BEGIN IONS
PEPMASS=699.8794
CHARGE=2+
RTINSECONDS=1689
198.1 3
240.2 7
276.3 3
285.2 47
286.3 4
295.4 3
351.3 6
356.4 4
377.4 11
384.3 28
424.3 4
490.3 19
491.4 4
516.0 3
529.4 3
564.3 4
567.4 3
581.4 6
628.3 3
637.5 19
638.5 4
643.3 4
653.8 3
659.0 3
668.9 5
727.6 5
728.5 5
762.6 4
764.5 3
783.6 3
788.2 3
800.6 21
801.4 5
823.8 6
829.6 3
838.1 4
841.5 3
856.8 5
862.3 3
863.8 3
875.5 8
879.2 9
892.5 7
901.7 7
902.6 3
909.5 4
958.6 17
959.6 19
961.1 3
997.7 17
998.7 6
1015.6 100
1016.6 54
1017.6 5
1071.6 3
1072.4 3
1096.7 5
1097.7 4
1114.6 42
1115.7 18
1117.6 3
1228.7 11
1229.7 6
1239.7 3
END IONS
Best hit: (+57.02)-LNVGGTYFLTTR
Conf.: uncertain, 45%
Precursor neutral mass: 1397.744 Da
Peak annotations: 276.3 -> y2, 285.2 -> b2, 356.4 -> a3, 377.4 -> y3, 384.3 -> b3, 424.3 -> b4-NH3, 490.3 -> y4, 491.4 -> y4 13C, 581.4 -> b6-H2O, 637.5 -> y5, 638.5 -> y5 13C, 762.6 -> b7, 800.6 -> y6, 801.4 -> y6 13C, 892.5 -> b8-NH3, 901.7 -> y7, 902.6 -> y7 13C, 909.5 -> b8, 958.6 -> y8, 997.7 -> y9-H2O, 1015.6 -> y9, 1016.6 -> y9 13C, 1096.7 -> y10-H2O, 1114.6 -> y10, 1115.7 -> y10 13C, 1228.7 -> y11, 1229.7 -> y11 13C

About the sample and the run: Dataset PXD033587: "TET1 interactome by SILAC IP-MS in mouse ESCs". Sample organism: Mus musculus. The study asks whether TET1 has catalytic activity-independent functions at bivalent genes in mouse embryonic stem cells by mapping its protein interactome. FLAG-tagged TET1 immunoprecipitates were compared with empty-vector immunoprecipitates by SILAC, in two label-swapped biological replicates. Conditions of this sample: material: embryonic stem cells; silac mix: empty vector IP (light) vs Tet1 FLAG IP (heavy). Digestion protease: trypsin. For these measurements the instrument was LTQ Orbitrap Velos and fragmentation was done by CID. Fragment m/z values are accurate only to about 0.5.